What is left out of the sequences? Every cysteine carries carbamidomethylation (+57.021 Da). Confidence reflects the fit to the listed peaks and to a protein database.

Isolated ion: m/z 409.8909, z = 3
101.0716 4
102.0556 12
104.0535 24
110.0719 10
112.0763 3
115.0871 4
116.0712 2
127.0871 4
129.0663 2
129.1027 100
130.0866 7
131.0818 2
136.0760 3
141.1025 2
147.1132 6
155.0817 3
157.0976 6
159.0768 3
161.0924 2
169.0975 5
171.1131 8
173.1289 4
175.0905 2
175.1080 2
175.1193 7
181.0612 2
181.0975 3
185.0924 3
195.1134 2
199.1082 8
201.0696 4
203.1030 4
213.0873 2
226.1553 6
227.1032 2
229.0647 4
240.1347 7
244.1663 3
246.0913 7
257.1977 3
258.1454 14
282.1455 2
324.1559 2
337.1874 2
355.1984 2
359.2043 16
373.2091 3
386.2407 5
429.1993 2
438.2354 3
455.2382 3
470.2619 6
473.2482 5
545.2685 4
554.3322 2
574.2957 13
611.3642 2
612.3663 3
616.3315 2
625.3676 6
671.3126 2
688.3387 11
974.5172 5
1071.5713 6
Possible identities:
- (fo)-KPTTEEKKPAA (high, 85%)
Precursor mass error: +0.2 ppm
Explained intensity: 53%
Cleavages seen: 6 of 10
Fragment matches: {"Imm-E": 102.0556, "a1": 129.1027, "b1": 157.0976, "y2": 161.0924, "b3-H2O²⁺": 169.0975, "internal PT-CO": 171.1131, "internal TT-CO": 175.1080, "internal PT-H2O": 181.0975, "internal TT-H2O": 185.0924, "internal PT": 199.1082, "internal TT": 203.1030, "a2": 226.1553, "y3-H2O": 240.1347, "internal KK": 257.1977, "y3": 258.1454, "b3-H2O": 337.1874, "b3": 355.1984, "y4": 386.2407, "internal PTTE": 429.1993, "b4-H2O": 438.2354, "y6-H2O": 625.3676, "y9": 974.5172, "y10": 1071.5713}

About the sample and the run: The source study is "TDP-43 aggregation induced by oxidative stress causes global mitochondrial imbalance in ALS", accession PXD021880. Species of origin: Mus musculus. Proteolytic enzyme: trypsin. Spectra from Q Exactive HF. Note that fragments of known charge are reported as if singly charged.